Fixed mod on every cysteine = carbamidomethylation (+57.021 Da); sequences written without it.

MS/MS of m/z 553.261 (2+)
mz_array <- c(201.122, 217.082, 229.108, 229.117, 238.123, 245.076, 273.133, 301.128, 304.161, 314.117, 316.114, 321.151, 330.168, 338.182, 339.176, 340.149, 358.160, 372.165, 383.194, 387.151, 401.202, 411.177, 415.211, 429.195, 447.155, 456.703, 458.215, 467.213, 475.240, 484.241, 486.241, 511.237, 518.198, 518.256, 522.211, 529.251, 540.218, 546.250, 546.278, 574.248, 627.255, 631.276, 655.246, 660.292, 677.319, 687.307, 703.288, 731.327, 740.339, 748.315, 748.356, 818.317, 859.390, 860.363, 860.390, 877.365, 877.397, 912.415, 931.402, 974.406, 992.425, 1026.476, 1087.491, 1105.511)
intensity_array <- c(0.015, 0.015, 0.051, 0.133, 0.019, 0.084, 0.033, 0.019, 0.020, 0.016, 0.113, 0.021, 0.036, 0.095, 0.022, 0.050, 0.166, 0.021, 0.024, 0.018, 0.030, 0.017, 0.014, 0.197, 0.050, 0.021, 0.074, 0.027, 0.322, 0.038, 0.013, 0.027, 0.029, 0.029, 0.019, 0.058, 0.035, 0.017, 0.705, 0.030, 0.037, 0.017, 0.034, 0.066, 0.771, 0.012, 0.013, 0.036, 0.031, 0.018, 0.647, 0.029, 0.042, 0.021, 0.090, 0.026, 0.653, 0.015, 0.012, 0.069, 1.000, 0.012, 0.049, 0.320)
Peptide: IDEAMAHYR
Confidence: 99%
Modifications: none; Calculated monoisotopic mass: 1104.5022 Da; Matched intensity: 87%; Bond coverage: 8 of 8; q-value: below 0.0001; Organism: Caulobacter vibrioides
Annotated peaks:
  201.122 a2
  217.082 int(DE-CO)
  229.117 b2
  245.076 int(DE)
  273.133 int(HY-CO)
  301.128 int(HY)
  316.114 int(DEA)
  321.151 y2-NH3
  330.168 a3
  338.182 y2
  340.149 b3-H2O
  358.160 b3
  372.165 int(AHY)
  401.202 a4
  429.195 b4
  447.155 int(DEAM)
  458.215 y3-NH3
  475.240 y3
  529.251 y4-NH3
  546.278 y4
  631.276 b6
  660.292 y5-NH3
  677.319 y5
  731.327 y6-NH3
  748.356 y6
  859.390 y7-H2O
  860.363 y7-NH3
  877.397 y7
  931.402 b8
  974.406 y8-H2O
  992.425 y8
  1105.511 prec

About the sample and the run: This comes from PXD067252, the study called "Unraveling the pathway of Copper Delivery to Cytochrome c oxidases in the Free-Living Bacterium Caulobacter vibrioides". Material from Caulobacter vibrioides NA1000 was analysed. Sample conditions: strain: NA1000; material: whole cells. The protease used was trypsin. Instrument | timsTOF Pro.